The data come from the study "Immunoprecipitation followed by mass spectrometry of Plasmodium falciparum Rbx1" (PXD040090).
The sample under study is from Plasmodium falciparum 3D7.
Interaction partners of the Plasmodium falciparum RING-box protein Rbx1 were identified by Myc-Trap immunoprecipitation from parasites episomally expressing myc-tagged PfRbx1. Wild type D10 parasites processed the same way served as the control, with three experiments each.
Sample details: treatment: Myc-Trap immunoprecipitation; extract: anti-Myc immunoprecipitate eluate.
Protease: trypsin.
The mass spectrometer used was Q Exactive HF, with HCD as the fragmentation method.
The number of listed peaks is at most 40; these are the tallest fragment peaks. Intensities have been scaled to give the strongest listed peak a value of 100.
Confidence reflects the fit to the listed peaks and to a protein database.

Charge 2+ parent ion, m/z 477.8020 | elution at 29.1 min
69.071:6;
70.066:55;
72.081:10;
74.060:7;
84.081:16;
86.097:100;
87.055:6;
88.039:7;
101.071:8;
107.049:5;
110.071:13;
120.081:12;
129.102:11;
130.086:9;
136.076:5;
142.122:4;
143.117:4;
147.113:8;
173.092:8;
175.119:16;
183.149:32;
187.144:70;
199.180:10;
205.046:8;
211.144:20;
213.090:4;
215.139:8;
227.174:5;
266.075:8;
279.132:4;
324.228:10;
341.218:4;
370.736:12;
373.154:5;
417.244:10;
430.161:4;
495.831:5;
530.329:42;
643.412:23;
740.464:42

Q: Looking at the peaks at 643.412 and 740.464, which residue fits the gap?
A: For a gap of 97.052, the match is proline (P), with residue mass 97.053.

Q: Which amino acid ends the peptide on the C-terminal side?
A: It is arginine (R).

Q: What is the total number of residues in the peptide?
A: 8 amino acid residues.

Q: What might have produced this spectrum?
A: TIPLLIER (0.99)

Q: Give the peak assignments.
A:
m/z 70.066: P immonium
m/z 74.060: a1
m/z 86.097: L/I immonium
m/z 175.119: y1
m/z 183.149: internal IP-CO
m/z 187.144: a2
m/z 199.180: internal LL-CO
m/z 211.144: internal IP
m/z 215.139: b2
m/z 227.174: internal LL
m/z 324.228: internal IPL
m/z 370.736: y6^2+
m/z 417.244: y3
m/z 530.329: y4
m/z 643.412: y5
m/z 740.464: y6

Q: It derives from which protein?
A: Importin-7, putative (PF3D7_0706000, C0H4L1), residues 573 to 580.

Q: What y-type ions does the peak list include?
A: y1, y3, y4, y5 and y6.

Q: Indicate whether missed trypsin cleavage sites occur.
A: Missed cleavages: none.